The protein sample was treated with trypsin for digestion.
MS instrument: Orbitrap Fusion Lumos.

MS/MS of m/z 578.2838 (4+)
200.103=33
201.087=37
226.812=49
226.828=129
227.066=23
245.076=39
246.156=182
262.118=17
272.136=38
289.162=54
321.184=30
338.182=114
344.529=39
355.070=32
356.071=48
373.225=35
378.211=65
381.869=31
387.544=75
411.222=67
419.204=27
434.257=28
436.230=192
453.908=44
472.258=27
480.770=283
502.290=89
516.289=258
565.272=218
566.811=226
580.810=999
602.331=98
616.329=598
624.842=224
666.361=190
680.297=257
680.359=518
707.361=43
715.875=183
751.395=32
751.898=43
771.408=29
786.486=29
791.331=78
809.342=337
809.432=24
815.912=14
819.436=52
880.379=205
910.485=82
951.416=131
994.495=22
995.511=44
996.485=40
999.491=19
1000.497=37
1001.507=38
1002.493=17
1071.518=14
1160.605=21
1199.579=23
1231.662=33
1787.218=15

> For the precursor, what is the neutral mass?
Multiplying (m/z − 1.00728) by 4 gives a neutral mass of 2309.106 Da.

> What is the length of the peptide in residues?
Residue count: 17.

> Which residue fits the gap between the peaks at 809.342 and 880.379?
Spacing 71.037 -> alanine (A), residue mass 71.037.

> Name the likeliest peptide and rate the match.
[TMTpro]-RFHSQAEAQAAEDEFNR [99%]

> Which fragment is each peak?
internal QA	200.103
internal AE	201.087
internal ED-H2O	227.066
internal ED	245.076
internal FN	262.118
y2-NH3+	272.136
y2+	289.162
b6+++	344.529
b3++	373.225
b7+++	387.544
b8+++	411.222
y3-NH3+	419.204
y3+	436.230
b9+++	453.908
b5-NH3++	472.258
b5++	480.770
b6++	516.289
y4+	565.272
b7++	580.810
b8++	616.329
y5+	680.297
b9++	680.359
b10-NH3++	707.361
b10++	715.875
b11++	751.395
b11++ iso1	751.898
y6-H2O+	791.331
y6+	809.342
b12++	815.912
y7+	880.379
y8+	951.416
b7+	1160.605

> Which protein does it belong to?
Tyrosine--tRNA ligase (tyrS, Q6MNQ2), residues 303 to 319.

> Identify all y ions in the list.
y2, y3, y4, y5, y6, y7 and y8.

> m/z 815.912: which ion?
The annotation at m/z 815.912 is b12++, which stands for the first 12 residues (RFHSQAEAQAAE), charge 2+.

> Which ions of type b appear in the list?
b3, b5, b6, b7, b8, b9, b10, b11 and b12.